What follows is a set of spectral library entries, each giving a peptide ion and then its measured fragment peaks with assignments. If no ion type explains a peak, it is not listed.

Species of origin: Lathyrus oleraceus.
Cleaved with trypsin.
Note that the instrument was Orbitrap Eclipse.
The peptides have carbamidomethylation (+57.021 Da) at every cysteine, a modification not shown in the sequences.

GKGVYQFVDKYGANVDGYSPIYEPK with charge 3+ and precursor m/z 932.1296
244.166  1.00 = y2,
1168.563  0.90 = y10,
129.102  0.65 = y1-H2O,
1053.534  0.57 = y9,
746.412  0.47 = y6,
186.124  0.39 = b2,
833.446  0.36 = y7,
136.075  0.36 = imm(Y),
355.199  0.31 = y3-H2O,
1267.634  0.29 = y11,
1305.650  0.29 = y23^2 isotope,
1509.738  0.26 = y14,
1227.099  0.26 = y21^2,
314.220  0.25 = a4,
536.274  0.25 = y4,
994.508  0.24 = b9,
1381.679  0.24 = y12,
1082.036  0.21 = y19^2 isotope,
292.130  0.21 = internal YQ,
342.215  0.21 = b4,
503.254  0.18 = internal PIYE,
780.409  0.18 = b7,
764.381  0.17 = b14^2,
871.437  0.17 = b16^2,
505.278  0.16 = b5,
879.477  0.16 = b8,
926.457  0.16 = precursor-NH3^3,
633.337  0.15 = b6,
1305.140  0.15 = y23^2,
226.155  0.15 = y2-H2O,
1081.536  0.14 = y19^2,
147.113  0.14 = y1,
900.951  0.13 = y16^2,
1672.804  0.12 = y15,
996.508  0.11 = y8,
1024.998  0.11 = b19^2,
1122.598  0.11 = b10,
373.210  0.11 = y3,
813.924  0.11 = b15^2,
958.470  0.11 = y17^2,
616.314  0.11 = b6-NH3,
1130.064  0.10 = b21^2,
1285.657  0.10 = b11,
1137.056  0.10 = y20-NH3^2
Posterior probability: 99%

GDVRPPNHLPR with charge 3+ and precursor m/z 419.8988
272.172  1.00 = y2,
110.071  0.67 = imm(H),
385.256  0.57 = y3,
175.119  0.54 = y1,
736.374  0.54 = b7,
543.321  0.43 = y9^2,
522.315  0.37 = y4,
493.786  0.32 = y8^2,
261.661  0.29 = y4^2,
428.225  0.29 = b4,
415.736  0.25 = y7^2,
263.143  0.24 = b5^2,
255.145  0.22 = y2-NH3,
362.550  0.21 = y9^3,
485.273  0.19 = y8-NH3^2,
830.464  0.18 = y7,
414.223  0.16 = precursor-NH3^3,
256.177  0.14 = internal VR,
636.357  0.12 = y5,
407.222  0.11 = y7-NH3^2,
708.377  0.11 = a7,
733.408  0.11 = y6,
534.806  0.10 = y9-NH3^2,
251.150  0.10 = internal HL,
525.279  0.10 = b5,
428.707  0.09 = b8-NH3^2,
223.155  0.08 = internal HL-CO,
600.834  0.08 = y10^2,
158.092  0.07 = y1-NH3,
856.404  0.07 = b8-NH3,
367.208  0.06 = y6^2,
309.156  0.06 = internal PPN,
465.255  0.06 = internal RPPN,
873.432  0.06 = b8,
112.087  0.06 = imm(R-NH3),
716.387  0.06 = y6-NH3
Posterior probability: 99%